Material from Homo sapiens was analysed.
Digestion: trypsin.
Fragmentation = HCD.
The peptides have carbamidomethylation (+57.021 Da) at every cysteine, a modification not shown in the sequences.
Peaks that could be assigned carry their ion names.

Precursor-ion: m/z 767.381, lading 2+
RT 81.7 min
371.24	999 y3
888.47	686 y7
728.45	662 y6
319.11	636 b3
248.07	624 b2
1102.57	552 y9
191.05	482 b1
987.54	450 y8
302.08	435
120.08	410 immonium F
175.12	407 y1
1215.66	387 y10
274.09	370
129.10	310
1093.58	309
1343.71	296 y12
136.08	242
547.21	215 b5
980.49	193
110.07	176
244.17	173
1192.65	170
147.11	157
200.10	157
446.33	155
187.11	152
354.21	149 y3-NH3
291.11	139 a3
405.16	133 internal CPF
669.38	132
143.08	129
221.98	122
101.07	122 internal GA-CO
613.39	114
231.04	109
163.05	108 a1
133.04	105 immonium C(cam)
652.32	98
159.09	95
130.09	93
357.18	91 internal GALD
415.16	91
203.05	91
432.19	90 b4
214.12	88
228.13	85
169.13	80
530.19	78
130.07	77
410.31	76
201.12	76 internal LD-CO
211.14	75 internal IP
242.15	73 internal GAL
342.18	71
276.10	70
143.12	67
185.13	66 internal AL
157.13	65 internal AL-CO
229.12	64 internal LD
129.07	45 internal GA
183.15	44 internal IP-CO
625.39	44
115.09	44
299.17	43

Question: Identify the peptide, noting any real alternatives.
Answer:
1. [Carbamyl]-M[Oxidation]GALDVCPFIPVR 0.99
Probable co-eluting peptide: AAAQVLNTLWQYR, 2+, precursor 767.41. Ions: 143.08: b2, 214.12: b3, 342.18: b4, 652.32: y4, 980.49: y7, 1093.58: y8, 1192.65: y9